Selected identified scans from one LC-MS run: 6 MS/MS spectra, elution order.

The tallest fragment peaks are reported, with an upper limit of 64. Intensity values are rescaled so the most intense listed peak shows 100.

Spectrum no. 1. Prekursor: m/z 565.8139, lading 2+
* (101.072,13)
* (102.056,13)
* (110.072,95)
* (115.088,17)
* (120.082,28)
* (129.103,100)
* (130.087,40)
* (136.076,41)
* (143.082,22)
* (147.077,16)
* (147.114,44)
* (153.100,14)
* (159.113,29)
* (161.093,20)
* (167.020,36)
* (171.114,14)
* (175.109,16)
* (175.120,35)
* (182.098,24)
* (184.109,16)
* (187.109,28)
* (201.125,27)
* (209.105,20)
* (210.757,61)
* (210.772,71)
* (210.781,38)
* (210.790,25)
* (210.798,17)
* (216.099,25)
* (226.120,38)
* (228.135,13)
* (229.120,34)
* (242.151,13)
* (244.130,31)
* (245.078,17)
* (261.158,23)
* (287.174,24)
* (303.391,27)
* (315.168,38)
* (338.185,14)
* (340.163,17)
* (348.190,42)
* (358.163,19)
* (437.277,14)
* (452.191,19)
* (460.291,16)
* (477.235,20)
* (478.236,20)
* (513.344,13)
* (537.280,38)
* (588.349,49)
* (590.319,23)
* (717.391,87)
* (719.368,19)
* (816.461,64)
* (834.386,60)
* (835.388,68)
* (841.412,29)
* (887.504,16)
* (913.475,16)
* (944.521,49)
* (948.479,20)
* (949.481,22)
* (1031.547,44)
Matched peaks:
| m/z | ion |
|---|---|
| 175.120 | y1 |
| 460.291 | y4 |
| 588.349 | y5 |
| 717.391 | y6 |
| 816.461 | y7 |
| 887.504 | y8 |
| 944.521 | y9 |
| 1031.547 | y10 |
| 187.109 | b2 |
| 244.130 | b3 |
| 315.168 | b4 |
| 226.120 | b3-H2O |
| 159.113 | a2 |
| 287.174 | a4 |
| 216.099 | internal SGA |
| 228.135 | internal GAV |
| 101.072 | imm Q |
| 102.056 | imm E |
Leading candidate: VSGAVEQATLR (confidence 0.99)
Share of listed intensity explained: 31%
Bonds covered: 8 of 10
From protein: Pyrroline-5-carboxylate reductase (P5cr-2, Q9VEJ3)
Specificity: one end was not made by the enzyme

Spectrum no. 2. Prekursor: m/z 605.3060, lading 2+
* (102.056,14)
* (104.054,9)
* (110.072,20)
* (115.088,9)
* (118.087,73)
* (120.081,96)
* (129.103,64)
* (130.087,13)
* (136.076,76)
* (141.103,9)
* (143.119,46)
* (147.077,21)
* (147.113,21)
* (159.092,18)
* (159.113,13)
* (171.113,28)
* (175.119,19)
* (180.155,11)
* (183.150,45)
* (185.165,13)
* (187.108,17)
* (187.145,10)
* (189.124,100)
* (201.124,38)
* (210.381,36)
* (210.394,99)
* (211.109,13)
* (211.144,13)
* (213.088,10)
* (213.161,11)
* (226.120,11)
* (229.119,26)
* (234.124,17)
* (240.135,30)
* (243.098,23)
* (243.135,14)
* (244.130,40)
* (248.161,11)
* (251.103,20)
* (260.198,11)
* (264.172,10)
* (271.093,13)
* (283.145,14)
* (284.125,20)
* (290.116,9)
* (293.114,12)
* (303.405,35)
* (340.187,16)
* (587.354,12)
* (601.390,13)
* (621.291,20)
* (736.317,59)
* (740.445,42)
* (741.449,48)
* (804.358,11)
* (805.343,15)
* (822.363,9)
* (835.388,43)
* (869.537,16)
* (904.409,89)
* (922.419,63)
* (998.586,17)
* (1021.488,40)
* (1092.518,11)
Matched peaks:
| m/z | ion |
|---|---|
| 118.087 | y1 |
| 189.124 | y2 |
| 621.291 | b5 |
| 736.317 | b6 |
| 835.388 | b7 |
| 922.419 | b8 |
| 1021.488 | b9 |
| 1092.518 | b10 |
| 171.113 | y2-H2O |
| 904.409 | b8-H2O |
| 264.172 | a2 |
| 136.076 | imm Y |
Leading candidate: KYDDVDVSVAV (confidence 0.99)
Share of listed intensity explained: 34%
Bonds covered: 6 of 10
Specificity: one end was not made by the enzyme

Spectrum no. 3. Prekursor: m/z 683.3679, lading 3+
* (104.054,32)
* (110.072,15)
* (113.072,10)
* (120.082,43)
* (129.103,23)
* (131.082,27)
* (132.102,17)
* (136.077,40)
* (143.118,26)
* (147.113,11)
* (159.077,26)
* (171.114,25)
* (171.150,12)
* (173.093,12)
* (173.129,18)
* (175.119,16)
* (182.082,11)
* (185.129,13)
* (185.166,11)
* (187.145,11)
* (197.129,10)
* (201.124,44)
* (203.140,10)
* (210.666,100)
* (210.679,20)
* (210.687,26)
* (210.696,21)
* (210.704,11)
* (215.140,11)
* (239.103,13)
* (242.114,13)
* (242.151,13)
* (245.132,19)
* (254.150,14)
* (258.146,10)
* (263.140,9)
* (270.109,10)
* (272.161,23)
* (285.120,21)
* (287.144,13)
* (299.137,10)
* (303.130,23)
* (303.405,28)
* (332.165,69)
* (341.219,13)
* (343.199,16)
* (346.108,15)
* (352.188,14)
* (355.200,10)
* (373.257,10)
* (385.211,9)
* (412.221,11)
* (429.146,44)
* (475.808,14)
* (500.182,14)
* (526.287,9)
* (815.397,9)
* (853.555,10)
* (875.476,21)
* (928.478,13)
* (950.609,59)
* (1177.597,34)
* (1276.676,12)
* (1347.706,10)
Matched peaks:
| m/z | ion |
|---|---|
| 132.102 | y1 |
| 203.140 | y2 |
| 875.476 | y8 |
| 1177.597 | y11 |
| 1276.676 | y12 |
| 1347.706 | y13 |
| 159.077 | b2 |
| 185.129 | y2-H2O |
| 272.161 | y3-H2O |
| 242.114 | b3-H2O |
| 299.137 | b4-H2O |
| 412.221 | b5-H2O |
| 131.082 | a2 |
| 110.072 | imm H |
Leading candidate: ASTGLTGLAVSTNPHHTLSAL (confidence 0.90)
Share of listed intensity explained: 19%
Bonds covered: 7 of 20
From protein: NADH dehydrogenase (Ubiquinone) 13 kDa B subunit (ND-13B, Q9VTB4)
Specificity: one end was not made by the enzyme

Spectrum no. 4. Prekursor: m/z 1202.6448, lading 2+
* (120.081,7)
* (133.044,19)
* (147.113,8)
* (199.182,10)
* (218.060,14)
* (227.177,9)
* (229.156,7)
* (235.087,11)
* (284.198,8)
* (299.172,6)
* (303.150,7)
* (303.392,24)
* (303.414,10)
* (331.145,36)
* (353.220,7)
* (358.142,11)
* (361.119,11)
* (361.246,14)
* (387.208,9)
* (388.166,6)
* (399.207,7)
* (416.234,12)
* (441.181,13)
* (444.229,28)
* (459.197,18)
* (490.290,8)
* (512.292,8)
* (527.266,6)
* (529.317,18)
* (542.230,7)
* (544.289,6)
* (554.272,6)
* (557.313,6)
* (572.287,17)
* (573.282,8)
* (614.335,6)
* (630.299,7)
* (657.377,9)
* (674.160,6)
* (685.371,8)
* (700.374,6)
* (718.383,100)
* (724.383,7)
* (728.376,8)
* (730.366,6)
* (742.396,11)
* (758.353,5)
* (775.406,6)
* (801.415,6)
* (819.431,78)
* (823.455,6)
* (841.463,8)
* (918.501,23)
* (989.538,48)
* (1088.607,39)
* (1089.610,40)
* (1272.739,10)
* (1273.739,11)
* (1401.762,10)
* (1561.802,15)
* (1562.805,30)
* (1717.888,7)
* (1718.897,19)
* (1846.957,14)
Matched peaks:
| m/z | ion |
|---|---|
| 147.113 | y1 |
| 361.246 | y3 |
| 490.290 | y4 |
| 718.383 | y6 |
| 819.431 | y7 |
| 918.501 | y8 |
| 989.538 | y9 |
| 1088.607 | y10 |
| 1272.739 | y12 |
| 1401.762 | y13 |
| 1561.802 | y14 |
| 1717.888 | y16 |
| 227.177 | b2 |
| 387.208 | b3 |
| 444.229 | b4 |
| 557.313 | b5 |
| 614.335 | b6 |
| 685.371 | b7 |
| 742.396 | b8 |
| 841.463 | b9 |
| 700.374 | y6-H2O |
| 801.415 | y7-H2O |
| 724.383 | b8-H2O |
| 823.455 | b9-H2O |
| 199.182 | a2 |
| 416.234 | a4 |
| 529.317 | a5 |
| 657.377 | a7 |
| 218.060 | internal C(cam)G |
| 284.198 | internal AIV |
| 299.172 | internal GLGA |
| 331.145 | internal LC(cam)G |
| 358.142 | internal PME |
| 361.119 | internal C(cam)EA |
| 388.166 | internal C(cam)GLG |
| 133.044 | imm C(cam) |
| 1089.610 | y10 iso1 |
| 1273.739 | y12 iso1 |
| 1562.805 | y14 iso1 |
| 1718.897 | y16 iso1 |
Leading candidate: LLC(cam)GLGAGVC(cam)EAIVAVTPMETIK as its M+2 isotope (confidence 0.90)
Share of listed intensity explained: 77%
Bonds covered: 18 of 22
From protein: Citrate transport protein (sea, Q7KSQ0)

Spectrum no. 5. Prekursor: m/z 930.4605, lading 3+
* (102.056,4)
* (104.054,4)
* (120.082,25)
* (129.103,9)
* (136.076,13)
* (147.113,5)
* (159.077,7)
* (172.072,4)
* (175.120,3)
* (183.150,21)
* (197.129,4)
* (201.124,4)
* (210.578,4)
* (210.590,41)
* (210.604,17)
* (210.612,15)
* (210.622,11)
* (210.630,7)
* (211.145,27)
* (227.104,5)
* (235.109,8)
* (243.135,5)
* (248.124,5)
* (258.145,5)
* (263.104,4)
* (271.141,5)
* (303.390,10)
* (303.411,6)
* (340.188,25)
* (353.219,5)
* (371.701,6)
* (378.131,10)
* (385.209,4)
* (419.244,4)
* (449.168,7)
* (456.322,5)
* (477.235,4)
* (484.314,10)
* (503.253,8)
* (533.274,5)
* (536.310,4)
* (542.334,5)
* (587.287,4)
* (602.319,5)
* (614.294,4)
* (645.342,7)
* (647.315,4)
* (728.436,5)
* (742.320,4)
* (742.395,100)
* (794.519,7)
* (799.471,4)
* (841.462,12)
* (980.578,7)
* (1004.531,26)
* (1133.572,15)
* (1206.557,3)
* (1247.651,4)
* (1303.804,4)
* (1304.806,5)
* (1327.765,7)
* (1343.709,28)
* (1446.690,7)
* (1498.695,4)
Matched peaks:
| m/z | ion |
|---|---|
| 175.120 | y1 |
| 419.244 | y3 |
| 645.342 | y5 |
| 742.395 | y6 |
| 371.701 | y6(2+) |
| 841.462 | y7 |
| 1004.531 | y8 |
| 1133.572 | y9 |
| 1343.709 | y11 |
| 172.072 | b2 |
| 271.141 | b3 |
| 614.294 | b7 |
| 1446.690 | b14 |
| 183.150 | internal LP-CO |
| 197.129 | internal VP |
| 211.145 | internal LP |
| 227.104 | internal PE |
| 235.109 | internal FS |
| 243.135 | internal EL |
| 340.188 | internal ELP |
| 477.235 | internal FSEL |
| 503.253 | internal PIEY |
| 602.319 | internal PIEYV |
| 102.056 | imm E |
| 104.054 | imm M |
| 120.082 | imm F |
| 136.076 | imm Y |
Leading candidate: GNVSQGAQEVFSELPIEYVPPEMLR (confidence 0.90)
Share of listed intensity explained: 58%
Bonds covered: 11 of 24
Specificity: one end was not made by the enzyme

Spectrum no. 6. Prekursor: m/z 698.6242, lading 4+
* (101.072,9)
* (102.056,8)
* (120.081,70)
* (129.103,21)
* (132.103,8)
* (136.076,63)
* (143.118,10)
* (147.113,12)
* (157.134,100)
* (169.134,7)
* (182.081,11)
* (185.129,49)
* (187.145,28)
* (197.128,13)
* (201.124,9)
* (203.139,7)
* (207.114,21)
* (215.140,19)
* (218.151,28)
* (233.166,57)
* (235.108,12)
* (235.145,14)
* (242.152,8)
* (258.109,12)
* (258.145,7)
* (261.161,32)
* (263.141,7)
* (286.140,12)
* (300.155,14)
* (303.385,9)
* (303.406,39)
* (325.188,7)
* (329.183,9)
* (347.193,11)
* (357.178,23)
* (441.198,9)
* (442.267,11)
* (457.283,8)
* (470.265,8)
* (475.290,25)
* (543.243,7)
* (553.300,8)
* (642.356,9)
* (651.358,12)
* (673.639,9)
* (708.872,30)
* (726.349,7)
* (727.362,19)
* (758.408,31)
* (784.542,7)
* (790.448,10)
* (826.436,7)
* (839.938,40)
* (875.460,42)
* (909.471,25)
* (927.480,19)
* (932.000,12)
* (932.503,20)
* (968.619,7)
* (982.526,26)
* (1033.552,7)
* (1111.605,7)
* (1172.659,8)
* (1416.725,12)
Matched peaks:
| m/z | ion |
|---|---|
| 147.113 | y1 |
| 218.151 | y2 |
| 347.193 | y3 |
| 475.290 | y4 |
| 1172.659 | y10 |
| 651.358 | y11(2+) |
| 1416.725 | y12 |
| 708.872 | y12(2+) |
| 758.408 | y13(2+) |
| 839.938 | y14(2+) |
| 875.460 | y15(2+) |
| 932.000 | y16(2+) |
| 982.526 | y17(2+) |
| 185.129 | b2 |
| 300.155 | b3 |
| 357.178 | b4 |
| 470.265 | b5 |
| 727.362 | b7 |
| 826.436 | b8 |
| 927.480 | b9 |
| 1111.605 | b11 |
| 129.103 | y1-H2O |
| 201.124 | y2-NH3 |
| 329.183 | y3-H2O |
| 457.283 | y4-H2O |
| 642.356 | y11-H2O(2+) |
| 909.471 | b9-H2O |
| 157.134 | a2 |
| 442.267 | a5 |
| 187.145 | internal TL-CO |
| 197.128 | internal TL-H2O |
| 207.114 | internal AY-CO |
| 215.140 | internal TL |
| 235.108 | internal AY |
| 235.145 | internal YV-CO |
| 242.152 | internal IQ |
| 258.109 | internal QE |
| 258.145 | internal KE |
| 263.141 | internal YV |
| 286.140 | internal LDG |
| 101.072 | imm Q |
| 102.056 | imm E |
| 136.076 | imm Y |
| 932.503 | y16(2+) iso1 |
Leading candidate: ALDGIQEVTLAYVDEAIERLDKEAK as its M+2 isotope (confidence 0.99)
Share of listed intensity explained: 73%
Bonds covered: 17 of 24
From protein: Probable cytochrome P450 12a4, mitochondrial (Cyp12a4, Q9VE00)

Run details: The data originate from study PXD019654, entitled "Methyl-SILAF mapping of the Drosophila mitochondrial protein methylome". Sample source (organism): Drosophila melanogaster. The sample was digested using trypsin. Precursor fragmentation: HCD.